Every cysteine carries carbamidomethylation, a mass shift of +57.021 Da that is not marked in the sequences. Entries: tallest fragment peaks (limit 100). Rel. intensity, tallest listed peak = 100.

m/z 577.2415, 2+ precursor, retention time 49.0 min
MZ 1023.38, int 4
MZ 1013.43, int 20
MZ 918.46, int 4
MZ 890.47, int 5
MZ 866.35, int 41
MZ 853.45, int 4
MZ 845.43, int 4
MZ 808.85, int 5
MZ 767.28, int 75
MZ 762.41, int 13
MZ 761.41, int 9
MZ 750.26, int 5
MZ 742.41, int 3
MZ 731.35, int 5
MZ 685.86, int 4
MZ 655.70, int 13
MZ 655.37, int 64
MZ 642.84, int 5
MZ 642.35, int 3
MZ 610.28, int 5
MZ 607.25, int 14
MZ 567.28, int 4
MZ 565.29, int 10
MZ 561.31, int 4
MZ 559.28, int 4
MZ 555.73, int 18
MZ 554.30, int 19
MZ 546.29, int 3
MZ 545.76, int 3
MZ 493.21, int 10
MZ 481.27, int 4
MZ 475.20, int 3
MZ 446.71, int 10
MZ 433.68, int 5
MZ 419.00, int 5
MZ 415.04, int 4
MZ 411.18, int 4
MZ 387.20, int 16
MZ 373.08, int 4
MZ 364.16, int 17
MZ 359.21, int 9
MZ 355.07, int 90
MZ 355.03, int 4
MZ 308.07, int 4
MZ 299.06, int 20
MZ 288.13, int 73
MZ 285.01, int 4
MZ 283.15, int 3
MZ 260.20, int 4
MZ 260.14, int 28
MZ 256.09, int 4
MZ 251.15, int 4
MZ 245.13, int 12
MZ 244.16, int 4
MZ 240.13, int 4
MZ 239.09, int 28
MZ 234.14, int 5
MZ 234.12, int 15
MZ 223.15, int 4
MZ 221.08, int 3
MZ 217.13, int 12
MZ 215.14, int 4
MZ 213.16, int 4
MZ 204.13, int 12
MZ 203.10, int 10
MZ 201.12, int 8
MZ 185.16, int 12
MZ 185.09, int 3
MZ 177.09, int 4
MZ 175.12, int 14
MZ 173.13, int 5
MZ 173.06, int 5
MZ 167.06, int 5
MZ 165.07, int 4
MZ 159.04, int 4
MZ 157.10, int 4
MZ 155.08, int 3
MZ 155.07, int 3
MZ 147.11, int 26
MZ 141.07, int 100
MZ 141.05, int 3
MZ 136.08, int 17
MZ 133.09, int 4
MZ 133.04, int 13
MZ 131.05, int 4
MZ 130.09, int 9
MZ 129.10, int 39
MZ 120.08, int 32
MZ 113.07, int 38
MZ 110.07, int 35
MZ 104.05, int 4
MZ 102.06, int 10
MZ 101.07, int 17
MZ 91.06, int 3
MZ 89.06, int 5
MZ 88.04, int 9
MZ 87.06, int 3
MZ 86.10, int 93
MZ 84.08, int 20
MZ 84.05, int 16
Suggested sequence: (+43.01)-PFVCNECGK
Est. probability: 99%
Calculated monoisotopic mass: 1152.4692 Da
Error: -0.7 ppm
Explained intensity: 46%
Cleavages seen: 8 of 8
Neutral mass: 1152.468 Da
Fragment matches: 84.05 immonium E-H2O; 84.08 immonium K-NH3; 87.06 immonium N; 102.06 immonium E; 113.07 a1; 120.08 immonium F; 129.10 y1-H2O; 130.09 y1-NH3; 133.04 immonium C(cam); 141.07 b1; 147.11 y1; 204.13 y2; 260.14 a2; 288.13 b2; 359.21 a3; 364.16 y3; 387.20 b3; 433.68 y7^2; 475.20 y4-H2O; 493.21 y4; 607.25 y5; 750.26 y6-NH3; 767.28 y6; 866.35 y7; 1013.43 y8

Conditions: Sample organism: Homo sapiens. For digestion, trypsin was used. Fragmentation: HCD.